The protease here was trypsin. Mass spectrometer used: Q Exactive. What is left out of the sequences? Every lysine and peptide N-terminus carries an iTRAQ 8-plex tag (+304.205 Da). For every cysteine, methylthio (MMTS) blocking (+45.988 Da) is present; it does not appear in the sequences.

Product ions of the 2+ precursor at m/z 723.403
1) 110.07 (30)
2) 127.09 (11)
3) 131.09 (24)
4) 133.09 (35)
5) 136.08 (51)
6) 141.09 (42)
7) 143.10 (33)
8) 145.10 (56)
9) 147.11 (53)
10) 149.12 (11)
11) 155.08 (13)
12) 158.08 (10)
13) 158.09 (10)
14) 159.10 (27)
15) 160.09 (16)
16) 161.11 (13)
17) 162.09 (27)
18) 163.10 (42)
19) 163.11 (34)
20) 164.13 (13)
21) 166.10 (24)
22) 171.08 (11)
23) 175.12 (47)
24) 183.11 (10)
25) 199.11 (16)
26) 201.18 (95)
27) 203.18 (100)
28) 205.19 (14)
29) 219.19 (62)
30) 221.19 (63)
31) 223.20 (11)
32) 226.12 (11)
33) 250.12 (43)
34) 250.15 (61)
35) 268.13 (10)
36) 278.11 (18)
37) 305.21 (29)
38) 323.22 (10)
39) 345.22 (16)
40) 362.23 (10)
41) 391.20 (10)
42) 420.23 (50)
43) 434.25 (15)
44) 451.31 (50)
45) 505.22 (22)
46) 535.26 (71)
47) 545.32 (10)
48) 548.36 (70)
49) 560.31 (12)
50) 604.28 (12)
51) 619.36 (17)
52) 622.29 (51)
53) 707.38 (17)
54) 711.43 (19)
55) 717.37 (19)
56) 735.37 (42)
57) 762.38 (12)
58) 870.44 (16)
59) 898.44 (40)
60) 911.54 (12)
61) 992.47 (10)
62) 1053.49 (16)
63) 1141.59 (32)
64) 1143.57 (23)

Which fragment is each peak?
y1 451.31 | y2 548.36 | y3 711.43 | y5 911.54 | b1 420.23 | b2 535.26 | b3 622.29 | b4 735.37 | b5 898.44 | b3-H2O 604.28 | b4-H2O 717.37 | a4 707.38 | a5 870.44 | immonium Y 136.08 | intact tag 305.21

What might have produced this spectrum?
DDSIYPK
Confidence: 0.99
Lower-ranked matches: none